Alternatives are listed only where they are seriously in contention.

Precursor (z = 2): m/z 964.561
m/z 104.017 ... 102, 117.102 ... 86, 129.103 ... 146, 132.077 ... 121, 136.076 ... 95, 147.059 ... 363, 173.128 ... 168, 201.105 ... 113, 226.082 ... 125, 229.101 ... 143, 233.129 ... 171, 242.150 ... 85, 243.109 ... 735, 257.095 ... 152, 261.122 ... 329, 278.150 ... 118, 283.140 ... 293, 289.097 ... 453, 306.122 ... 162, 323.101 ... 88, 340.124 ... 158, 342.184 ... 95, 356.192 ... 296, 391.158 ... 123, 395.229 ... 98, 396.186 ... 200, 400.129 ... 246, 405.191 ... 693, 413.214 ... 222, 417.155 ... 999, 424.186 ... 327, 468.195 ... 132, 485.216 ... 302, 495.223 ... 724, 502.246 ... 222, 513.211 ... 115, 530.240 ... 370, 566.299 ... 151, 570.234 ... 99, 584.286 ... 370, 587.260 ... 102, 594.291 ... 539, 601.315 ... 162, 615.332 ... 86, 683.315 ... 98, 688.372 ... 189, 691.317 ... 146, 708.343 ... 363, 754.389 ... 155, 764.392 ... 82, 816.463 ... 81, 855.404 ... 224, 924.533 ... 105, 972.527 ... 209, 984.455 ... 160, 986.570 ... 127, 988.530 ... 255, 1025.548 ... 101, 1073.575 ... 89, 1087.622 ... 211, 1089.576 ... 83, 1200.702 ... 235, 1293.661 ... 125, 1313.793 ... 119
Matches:
* LTGTELIITGIKPELAMK (confidence 90%)
Cleavages seen: 8 of 17
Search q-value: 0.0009
Source protein: Blue-light photoreceptor (pfyP, O34627)
Organism: Bacillus subtilis
Observed mass: 1927.107 Da
Residues whose order the peaks leave open: L1-E5, G10-I11, P13-A16, M17-K18
Peaks accounted for:
278.150  y_2
688.372  y_6
816.463  y_7
986.570  y_9
1087.622  y_10
1200.702  y_11
1313.793  y_12
502.246  b_5
615.332  b_6
129.103  y_1-H2O
261.122  y_2-NH3
924.533  b_9-H2O

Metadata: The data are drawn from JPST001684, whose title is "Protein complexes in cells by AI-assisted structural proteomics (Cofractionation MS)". Species: Bacillus subtilis subsp. subtilis str. 168. Sample details: strain: 168. Protein cleavage by trypsin. MS instrument: Q Exactive.